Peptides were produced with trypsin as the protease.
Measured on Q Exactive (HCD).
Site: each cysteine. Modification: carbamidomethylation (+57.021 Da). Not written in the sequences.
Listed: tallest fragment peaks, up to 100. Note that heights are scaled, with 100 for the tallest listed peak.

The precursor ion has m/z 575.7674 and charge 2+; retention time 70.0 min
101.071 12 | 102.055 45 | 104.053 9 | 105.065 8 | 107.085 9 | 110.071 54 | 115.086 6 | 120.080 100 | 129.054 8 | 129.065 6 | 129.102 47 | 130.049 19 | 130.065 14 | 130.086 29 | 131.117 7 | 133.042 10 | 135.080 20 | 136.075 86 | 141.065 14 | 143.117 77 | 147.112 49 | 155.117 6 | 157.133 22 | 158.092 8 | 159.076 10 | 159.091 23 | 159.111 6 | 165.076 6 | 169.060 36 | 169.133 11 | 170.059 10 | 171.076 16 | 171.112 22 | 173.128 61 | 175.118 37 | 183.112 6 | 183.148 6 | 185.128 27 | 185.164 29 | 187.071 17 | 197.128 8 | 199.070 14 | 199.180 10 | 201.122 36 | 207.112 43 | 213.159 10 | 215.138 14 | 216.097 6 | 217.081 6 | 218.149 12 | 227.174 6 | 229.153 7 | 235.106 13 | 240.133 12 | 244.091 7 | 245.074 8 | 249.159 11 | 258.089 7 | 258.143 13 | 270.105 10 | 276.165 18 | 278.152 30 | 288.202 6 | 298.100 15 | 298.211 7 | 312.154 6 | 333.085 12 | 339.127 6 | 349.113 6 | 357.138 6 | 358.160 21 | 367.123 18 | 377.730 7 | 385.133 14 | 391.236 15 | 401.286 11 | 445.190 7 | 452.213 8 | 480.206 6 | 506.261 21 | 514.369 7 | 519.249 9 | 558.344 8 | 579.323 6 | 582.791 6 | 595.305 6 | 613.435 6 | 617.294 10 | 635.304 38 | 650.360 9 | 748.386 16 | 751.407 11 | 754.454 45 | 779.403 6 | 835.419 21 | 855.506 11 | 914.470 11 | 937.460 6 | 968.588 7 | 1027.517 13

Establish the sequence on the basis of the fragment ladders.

The 2+ precursor ion, m/z 575.7674, has neutral mass 1149.520 Da.

Reading the y ions from the C-terminus, with water plus a proton (19.018) as the start:
y1 147.112: +128.094 = K
y2 278.152: +131.040 = M
y3 391.236: +113.084 = L/I
y4 506.261: +115.025 = D
y5 635.304: +129.043 = E
y6 748.386: +113.082 = L/I
y7 835.419: +87.033 = S
Interval from the last y ion to the full peptide (MH+): 315.11 = possibly E + W

The steps fix [315.11 Da]SLEDLMK, where a mass stands for residues that they leave open. Any L could be I.

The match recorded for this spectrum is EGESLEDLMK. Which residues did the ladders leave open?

315.11 = EGE (calculated 315.107)
Its calculated mass is 1149.522 Da, and the precursor gives 1149.520.

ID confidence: confident, 99%
Fragment annotation:
102.055	a1
104.053	imm. M
129.102	y1-H2O
130.086	y1-NH3
147.112	y1
159.076	a2
169.060	b2-H2O
187.071	b2
278.152	y2
298.100	b3-H2O
358.160	internal-LED
385.133	b4-H2O
391.236	y3
445.190	internal-SLED
506.261	y4
617.294	y5-H2O
635.304	y5
748.386	y6
835.419	y7
Likely also present: SFYTAYLQR, 2+, precursor 574.79. Ions: y1 175.118, b2 235.106, y4 579.323, y5 650.360, y6 751.407, y7 914.470